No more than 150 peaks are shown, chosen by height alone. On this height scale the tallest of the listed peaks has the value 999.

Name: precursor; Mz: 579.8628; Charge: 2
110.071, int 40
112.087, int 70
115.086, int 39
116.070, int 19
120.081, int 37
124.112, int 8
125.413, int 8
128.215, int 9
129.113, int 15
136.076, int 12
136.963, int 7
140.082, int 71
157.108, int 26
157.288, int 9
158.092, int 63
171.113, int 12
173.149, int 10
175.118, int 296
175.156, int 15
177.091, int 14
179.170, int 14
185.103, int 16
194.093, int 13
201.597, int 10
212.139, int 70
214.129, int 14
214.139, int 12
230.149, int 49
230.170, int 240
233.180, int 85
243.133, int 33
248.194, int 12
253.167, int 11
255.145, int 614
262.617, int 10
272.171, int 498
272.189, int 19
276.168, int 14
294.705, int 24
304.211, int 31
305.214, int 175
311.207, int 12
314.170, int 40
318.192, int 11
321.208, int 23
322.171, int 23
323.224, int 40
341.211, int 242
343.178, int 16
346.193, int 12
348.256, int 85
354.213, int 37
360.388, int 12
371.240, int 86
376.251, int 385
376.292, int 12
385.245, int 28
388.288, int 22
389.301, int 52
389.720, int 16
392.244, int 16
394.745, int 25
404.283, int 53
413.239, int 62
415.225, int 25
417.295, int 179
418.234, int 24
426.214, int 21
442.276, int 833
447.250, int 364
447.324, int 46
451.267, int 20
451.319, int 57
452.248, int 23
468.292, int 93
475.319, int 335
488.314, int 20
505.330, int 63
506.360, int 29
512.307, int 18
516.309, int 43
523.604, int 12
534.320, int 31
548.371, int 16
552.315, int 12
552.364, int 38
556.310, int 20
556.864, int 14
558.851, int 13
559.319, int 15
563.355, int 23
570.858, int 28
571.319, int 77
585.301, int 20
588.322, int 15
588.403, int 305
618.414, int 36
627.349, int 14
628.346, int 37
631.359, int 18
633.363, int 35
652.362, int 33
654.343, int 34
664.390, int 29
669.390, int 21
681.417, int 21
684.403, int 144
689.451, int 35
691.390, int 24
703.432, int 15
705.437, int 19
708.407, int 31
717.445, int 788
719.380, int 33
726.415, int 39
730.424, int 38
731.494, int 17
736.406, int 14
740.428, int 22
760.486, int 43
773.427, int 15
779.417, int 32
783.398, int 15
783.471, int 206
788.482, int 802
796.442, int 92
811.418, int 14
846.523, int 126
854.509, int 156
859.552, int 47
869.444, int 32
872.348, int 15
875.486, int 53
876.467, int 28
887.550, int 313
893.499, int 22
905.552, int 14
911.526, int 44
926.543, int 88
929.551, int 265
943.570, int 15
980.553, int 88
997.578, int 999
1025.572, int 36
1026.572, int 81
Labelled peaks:
m/z 112.087: Imm-R-NH3
m/z 129.113: Imm-R
m/z 157.108: y1-H2O
m/z 158.092: y1-NH3
m/z 171.113: internal-AV
m/z 175.118: y1
m/z 243.133: internal-LE
m/z 255.145: y2-NH3
m/z 272.171: y2
m/z 305.214: cleaved tag
m/z 314.170: internal-LEA
m/z 348.256: a1
m/z 354.213: y3-NH3
m/z 371.240: y3
m/z 376.251: b1
m/z 413.239: internal-VLEA
m/z 442.276: y4
m/z 447.324: a2
m/z 475.319: b2
m/z 570.858: prec-H2O²⁺
m/z 571.319: y5
m/z 588.403: b3
m/z 684.403: y6
m/z 689.451: a4
m/z 717.445: b4
m/z 760.486: a5
m/z 783.471: y7
m/z 788.482: b5
m/z 859.552: a6
m/z 887.550: b6
Candidate: (tmtpro)-AVLEAVPR
Estimated confidence: 0.99
Lower-ranked matches: none close
PTMs: a TMTpro tag on the N-terminus; Elemental formula: C46[13C]7H92N12[15N]2O14; Calculated monoisotopic mass: 1157.7093 Da; Error: +1.5 ppm; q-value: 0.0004; Organism: Mus musculus

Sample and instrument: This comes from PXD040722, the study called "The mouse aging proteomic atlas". The sample comes from Mus musculus. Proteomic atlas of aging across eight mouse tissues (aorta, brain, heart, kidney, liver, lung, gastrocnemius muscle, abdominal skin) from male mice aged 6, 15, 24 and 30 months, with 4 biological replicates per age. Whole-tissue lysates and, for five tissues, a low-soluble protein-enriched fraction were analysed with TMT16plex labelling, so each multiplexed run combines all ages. Sample conditions: strain: C57BL/6J; genotype: wild type; mixed in run: ages 6, 15, 24 and 30 months. Proteolysis was carried out with trypsin. Instrument of acquisition: Orbitrap Fusion Lumos.